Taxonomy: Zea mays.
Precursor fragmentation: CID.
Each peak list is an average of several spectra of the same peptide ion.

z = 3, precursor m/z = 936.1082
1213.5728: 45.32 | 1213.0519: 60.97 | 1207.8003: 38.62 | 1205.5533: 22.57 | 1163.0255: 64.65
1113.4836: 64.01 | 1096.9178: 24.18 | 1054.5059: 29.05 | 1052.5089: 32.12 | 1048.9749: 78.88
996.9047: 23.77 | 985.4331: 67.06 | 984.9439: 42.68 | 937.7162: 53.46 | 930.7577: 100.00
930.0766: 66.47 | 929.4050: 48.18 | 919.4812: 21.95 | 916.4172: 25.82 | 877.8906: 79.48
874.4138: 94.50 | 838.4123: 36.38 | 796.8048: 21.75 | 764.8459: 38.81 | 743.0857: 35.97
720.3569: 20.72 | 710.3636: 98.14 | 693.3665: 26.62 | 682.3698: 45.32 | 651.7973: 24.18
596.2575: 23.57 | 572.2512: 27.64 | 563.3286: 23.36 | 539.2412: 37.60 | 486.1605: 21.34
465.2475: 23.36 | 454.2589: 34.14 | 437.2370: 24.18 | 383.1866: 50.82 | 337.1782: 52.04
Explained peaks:
| m/z | ion |
|---|---|
| 383.1866 | b4 |
| 563.3286 | b6-H2O |
| 572.2512 | y4 |
| 651.7973 | y11++ |
| 682.3698 | a7 |
| 710.3636 | b7 |
| 764.8459 | y13++ |
| 838.4123 | b9 |
| 877.8906 | y15++ |
| 919.4812 | b10-H2O |
| 930.0766 | precursor-H2O+++ |
| 984.9439 | y17++ |
| 985.4331 | y17++ M+1 |
| 1048.9749 | y19++ |
| 1052.5089 | b11 |
| 1113.4836 | y20++ |
| 1163.0255 | y21++ |
| 1205.5533 | y10 |
Leading candidate: EGPVVVEGAVDPEPEPEPQHAAHMER, high
Mods: none | Elemental formula: C120H184N34O42S | Theoretical neutral mass: 2805.3028 Da | Order taken from the database: E1-V4, G8-A9, V10-D11, P12-E13, P14-E15, E17-A22, H23-R26